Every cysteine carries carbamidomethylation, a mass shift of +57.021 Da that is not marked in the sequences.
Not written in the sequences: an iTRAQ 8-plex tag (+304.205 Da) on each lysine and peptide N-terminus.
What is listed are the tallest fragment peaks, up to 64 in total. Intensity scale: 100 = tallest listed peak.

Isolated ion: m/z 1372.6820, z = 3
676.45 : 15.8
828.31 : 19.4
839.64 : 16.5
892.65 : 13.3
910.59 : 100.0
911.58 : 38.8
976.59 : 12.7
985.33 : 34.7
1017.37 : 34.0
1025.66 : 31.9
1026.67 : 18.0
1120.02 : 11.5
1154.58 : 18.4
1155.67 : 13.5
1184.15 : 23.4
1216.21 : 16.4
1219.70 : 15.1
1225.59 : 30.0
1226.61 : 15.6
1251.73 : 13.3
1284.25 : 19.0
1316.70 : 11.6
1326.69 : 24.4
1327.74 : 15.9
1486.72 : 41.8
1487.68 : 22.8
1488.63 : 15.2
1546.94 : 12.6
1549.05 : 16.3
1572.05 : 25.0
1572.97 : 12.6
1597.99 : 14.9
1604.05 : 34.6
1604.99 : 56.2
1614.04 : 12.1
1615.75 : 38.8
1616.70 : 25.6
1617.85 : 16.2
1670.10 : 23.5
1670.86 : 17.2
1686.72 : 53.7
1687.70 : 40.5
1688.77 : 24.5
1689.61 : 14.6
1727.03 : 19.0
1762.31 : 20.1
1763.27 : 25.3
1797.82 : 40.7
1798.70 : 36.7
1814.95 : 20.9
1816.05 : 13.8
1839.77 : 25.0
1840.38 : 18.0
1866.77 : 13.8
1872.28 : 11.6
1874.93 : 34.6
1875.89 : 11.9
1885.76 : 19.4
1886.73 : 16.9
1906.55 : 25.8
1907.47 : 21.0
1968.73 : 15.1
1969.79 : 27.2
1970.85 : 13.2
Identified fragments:
y8+: 910.59
y15+: 1686.72
y13+: 1486.72
y33++ or y16-NH3+: 1797.82
y15+ 13C: 1687.70
y14+: 1615.75
y8+ 13C: 911.58
b27++: 1604.05
b16++: 1017.37
y9+: 1025.66
y11+: 1225.59
y14+ 13C: 1616.70
y12+: 1326.69
y30++: 1670.10
y13+ 13C: 1487.68
y16+: 1814.95
y32++ or b30-H2O++: 1762.31
y17+: 1885.76
y10+: 1154.58
y9+ 13C: 1026.67
y17+ 13C: 1886.73
y12+ 13C: 1327.74
y6+: 676.45
y11+ 13C: 1226.61
y16+ 13C: 1816.05
y10+ 13C: 1155.67
Top hit: AM(ox)AAINERPIIFALSNPTAQAECTAEDAYTLTEGR
ID confidence: 99%
Mods: oxidation on M2
Elemental formula: C169[13C]7H283N48[15N]O60S2
Precursor error: -0.1 ppm
Explained intensity: 51%
Measured neutral mass: 4115.024 Da
Residues whose order the peaks leave open: A1-I5, N6-N16, P17-T18, A28-Y29, T30-R35

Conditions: Species: Rattus rattus. Sample conditions: material: INS-1E insulinoma cells; strain: INS-1E. Proteolysis was carried out with trypsin. MS instrument: LTQ Orbitrap Velos | fragmentation: CID. Fragment tolerance: 0.5 m/z.